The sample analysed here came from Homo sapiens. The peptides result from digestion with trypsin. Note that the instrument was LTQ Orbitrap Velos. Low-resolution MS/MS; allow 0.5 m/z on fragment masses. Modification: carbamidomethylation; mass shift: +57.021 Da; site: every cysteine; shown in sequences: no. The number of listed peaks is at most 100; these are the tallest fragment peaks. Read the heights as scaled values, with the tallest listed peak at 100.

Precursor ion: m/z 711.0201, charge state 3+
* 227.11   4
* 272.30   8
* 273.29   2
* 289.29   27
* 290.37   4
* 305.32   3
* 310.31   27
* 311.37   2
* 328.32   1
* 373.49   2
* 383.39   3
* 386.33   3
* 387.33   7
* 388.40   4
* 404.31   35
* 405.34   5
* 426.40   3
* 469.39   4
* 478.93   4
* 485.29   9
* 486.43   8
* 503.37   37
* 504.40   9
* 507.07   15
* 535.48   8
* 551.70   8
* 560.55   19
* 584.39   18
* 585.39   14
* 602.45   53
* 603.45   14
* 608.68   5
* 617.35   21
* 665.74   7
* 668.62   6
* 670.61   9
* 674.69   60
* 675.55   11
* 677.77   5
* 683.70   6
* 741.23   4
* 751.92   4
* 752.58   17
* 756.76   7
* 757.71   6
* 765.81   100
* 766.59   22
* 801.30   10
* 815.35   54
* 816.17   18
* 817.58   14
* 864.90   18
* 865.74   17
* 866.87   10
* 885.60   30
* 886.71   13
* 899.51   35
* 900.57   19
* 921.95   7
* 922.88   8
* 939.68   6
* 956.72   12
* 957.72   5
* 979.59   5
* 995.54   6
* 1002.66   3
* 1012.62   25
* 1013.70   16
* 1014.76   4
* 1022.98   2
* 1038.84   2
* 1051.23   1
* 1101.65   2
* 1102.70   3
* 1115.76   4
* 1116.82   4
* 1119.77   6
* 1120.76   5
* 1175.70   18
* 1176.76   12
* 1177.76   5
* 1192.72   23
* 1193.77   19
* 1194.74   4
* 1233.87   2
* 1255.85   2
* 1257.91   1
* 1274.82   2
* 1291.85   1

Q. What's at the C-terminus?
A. K, that is, lysine.

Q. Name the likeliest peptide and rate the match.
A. CKDVVAGGPERWQMLAEGK [95%]

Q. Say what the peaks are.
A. 272.30 b2-NH3, 289.29 b2, 404.31 y4 or b3, 485.29 b4-H2O, 503.37 b4, 504.40 b4 13C, 584.39 b5-H2O, 602.45 b5, 603.45 b5 13C, 765.81 y14++, 815.35 y15++, 864.90 y16++ or b15++, 995.54 b10-H2O, 1101.65 y9-NH3